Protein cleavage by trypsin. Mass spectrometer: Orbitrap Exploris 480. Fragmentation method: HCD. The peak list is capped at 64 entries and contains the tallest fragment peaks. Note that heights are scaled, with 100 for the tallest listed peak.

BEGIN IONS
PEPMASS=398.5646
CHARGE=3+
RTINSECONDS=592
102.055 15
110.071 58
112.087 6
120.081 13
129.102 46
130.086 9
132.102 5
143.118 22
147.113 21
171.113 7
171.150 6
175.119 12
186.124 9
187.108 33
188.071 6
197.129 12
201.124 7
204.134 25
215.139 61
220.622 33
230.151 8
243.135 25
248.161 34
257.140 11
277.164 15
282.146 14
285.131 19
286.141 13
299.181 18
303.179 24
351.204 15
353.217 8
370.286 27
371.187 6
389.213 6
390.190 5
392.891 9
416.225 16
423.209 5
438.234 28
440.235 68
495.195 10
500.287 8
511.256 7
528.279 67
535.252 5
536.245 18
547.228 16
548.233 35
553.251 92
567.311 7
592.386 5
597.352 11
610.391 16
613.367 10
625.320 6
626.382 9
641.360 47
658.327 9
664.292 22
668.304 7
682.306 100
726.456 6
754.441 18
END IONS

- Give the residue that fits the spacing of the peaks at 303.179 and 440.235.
  For a gap of 137.056, the match is histidine (H), with residue mass 137.059.

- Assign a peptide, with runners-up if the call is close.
  RLEEILHQR
Confidence in the match: 99%

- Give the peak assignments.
  y3 (440.235), b4 (528.279), imm H (110.071), b5 (641.360), y3 2+ (220.622), y2 (303.179), b6 (754.441), y4 2+ (277.164), imm E (102.055), y1 (175.119), a5 (613.367), precursor-NH3 3+ (392.891), a4 (500.287), b4-NH3 (511.256), a6 (726.456), imm R-NH3 (112.087), y3-NH3 (423.209)

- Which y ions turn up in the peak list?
  y1, y2, y3 and y4.

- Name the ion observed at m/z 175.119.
  The peak at m/z 175.119 belongs to y1, i.e. the last residue (R), charge 1+.

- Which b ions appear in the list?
  b4, b5 and b6.

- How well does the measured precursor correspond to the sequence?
  Since the calculated m/z is 398.5632, the error works out to +3.6 ppm.